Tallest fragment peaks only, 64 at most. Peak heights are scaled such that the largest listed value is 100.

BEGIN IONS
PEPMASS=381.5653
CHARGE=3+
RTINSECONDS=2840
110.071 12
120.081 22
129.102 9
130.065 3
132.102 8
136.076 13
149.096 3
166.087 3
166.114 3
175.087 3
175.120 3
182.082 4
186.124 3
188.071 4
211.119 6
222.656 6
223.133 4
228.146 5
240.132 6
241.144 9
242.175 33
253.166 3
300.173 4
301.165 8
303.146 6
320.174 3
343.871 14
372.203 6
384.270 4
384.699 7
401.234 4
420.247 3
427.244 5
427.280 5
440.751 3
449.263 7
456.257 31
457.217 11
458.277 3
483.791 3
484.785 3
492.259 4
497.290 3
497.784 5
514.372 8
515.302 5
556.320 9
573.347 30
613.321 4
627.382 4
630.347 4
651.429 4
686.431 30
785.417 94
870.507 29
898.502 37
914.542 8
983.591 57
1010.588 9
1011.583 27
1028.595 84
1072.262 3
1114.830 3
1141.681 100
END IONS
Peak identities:
m/z 132.10: y1 +L
m/z 514.37: y4 +RLL
m/z 651.43: y5 +H
m/z 320.17: b2 +YR
m/z 492.26: b4 +AT
m/z 785.42: b6 +HR
m/z 898.50: b7 +L
m/z 1011.58: b8 +L
m/z 303.15: b2-NH3
m/z 384.70: b6-NH3^2
m/z 440.75: b7-H2O^2
m/z 497.29: b8-H2O^2
m/z 497.78: b8-NH3^2
m/z 870.51: a7
m/z 983.59: a8
m/z 110.07: imm. H
m/z 136.08: imm. Y
Match: YRATHRLLL
How sure: 0.99
Formula: C52H87N17O12 | Monoisotopic mass: 1141.6720 Da | Precursor mass error: +1.8 ppm | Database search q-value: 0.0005 | Species: Homo sapiens
Likely also present: ARIDLERRI, 3+, precursor 381.23. Ions: b2 228.15, b4 456.26, y4 573.35, y5 686.43, y7 914.54, b8 1010.59

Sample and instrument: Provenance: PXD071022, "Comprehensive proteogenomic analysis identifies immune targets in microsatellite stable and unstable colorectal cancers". Organism of origin: Homo sapiens. Sample details: material: primary tumor tissue (colon); clinical group: colorectal adenocarcinoma; extract: HLA class I peptides (W6/32 immunoprecipitation). No enzymatic digestion preceded the measurement of these peptides. Analysis was carried out on Orbitrap Ascend.